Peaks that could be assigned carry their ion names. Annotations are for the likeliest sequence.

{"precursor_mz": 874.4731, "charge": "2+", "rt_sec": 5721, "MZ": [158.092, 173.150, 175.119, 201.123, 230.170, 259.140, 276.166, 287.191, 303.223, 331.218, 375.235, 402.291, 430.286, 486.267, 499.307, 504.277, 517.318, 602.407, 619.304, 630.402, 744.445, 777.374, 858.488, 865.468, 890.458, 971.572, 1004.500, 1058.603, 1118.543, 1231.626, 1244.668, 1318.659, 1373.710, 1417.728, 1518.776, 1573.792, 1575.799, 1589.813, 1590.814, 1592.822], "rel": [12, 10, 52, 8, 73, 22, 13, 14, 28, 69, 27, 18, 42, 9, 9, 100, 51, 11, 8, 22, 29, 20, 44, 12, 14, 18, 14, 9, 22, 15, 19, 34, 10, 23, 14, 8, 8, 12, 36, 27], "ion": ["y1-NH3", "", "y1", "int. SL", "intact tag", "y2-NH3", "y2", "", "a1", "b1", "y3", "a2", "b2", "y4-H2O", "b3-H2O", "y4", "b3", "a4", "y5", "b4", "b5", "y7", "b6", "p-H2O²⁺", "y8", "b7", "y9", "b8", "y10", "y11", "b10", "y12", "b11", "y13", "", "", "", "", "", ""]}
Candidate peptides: {"(tmt)-TVSLNNLSADEVTR": "near certain, 99%"}
Elemental formula: C70[13C]4H127N20[15N]O27 | Calculated mass: 1746.9315 Da | Mass error: +0.1 ppm | Intensity explained: 87% | Backbone bonds with an ion: 13 of 13 | Order not shown by the fragments: none

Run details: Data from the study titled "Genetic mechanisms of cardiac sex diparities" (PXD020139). Origin (species): Mus musculus. Sample details: material: heart; mixed conditions: sexes and strains or genotypes in one TMT set; fraction: 3. Cleavage enzyme: trypsin. Fragmentation: HCD; instrument: Q Exactive HF.